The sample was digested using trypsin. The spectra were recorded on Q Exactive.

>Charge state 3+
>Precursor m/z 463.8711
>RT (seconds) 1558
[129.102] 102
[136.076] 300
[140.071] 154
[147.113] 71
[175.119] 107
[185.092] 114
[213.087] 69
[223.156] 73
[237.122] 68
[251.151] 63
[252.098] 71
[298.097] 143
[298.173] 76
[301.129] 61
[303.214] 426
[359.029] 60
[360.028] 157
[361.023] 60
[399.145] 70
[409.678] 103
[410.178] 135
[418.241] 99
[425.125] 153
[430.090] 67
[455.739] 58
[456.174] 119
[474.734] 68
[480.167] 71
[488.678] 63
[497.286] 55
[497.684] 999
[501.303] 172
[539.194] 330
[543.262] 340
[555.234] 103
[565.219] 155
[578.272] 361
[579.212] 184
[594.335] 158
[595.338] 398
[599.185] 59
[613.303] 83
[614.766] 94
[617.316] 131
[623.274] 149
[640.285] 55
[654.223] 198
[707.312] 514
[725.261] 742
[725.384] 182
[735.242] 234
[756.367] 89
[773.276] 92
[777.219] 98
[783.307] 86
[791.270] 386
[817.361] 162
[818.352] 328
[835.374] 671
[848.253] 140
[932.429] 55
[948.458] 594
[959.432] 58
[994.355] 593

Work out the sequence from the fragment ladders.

With m/z 463.8711 and charge 3+, the precursor has a neutral mass of 1388.591 Da.

Series: y; read from: C-terminus; start: water plus a proton (19.018):
y1 175.119: +156.101 = R
y2 303.214: +128.095 = K
y3 418.241: +115.027 = D
y4 578.272: +160.031 = C(+57.02)
y5 707.312: +129.040 = E
y6 835.374: +128.062 = Q
y7 948.458: +113.084 = L/I
Remainder from the last y ion to MH+: 441.14 = residues left unassigned

So far the sequence reads [gap 441.14]LQEC(cam)DKR, with masses in place of the unread parts. Each L may be isoleucine.

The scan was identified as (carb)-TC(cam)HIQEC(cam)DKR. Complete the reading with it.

Gap 441.14 -> (carb)-TC(cam)H (441.143)
Total: 1388.593 Da calculated, 1388.591 Da from the precursor.

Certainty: 85%
Peak assignments:
m/z 835.374: y6
m/z 948.458: y7
m/z 707.312: y5
m/z 303.214: y2
m/z 578.272: y4
m/z 543.262: y8^2+
m/z 818.352: y6-NH3
m/z 817.361: y6-H2O
m/z 623.274: y9^2+
m/z 175.119: y1
m/z 409.678: y6-NH3^2+
m/z 555.234: b4
m/z 418.241: y3
m/z 614.766: y9-NH3^2+
m/z 474.734: y7^2+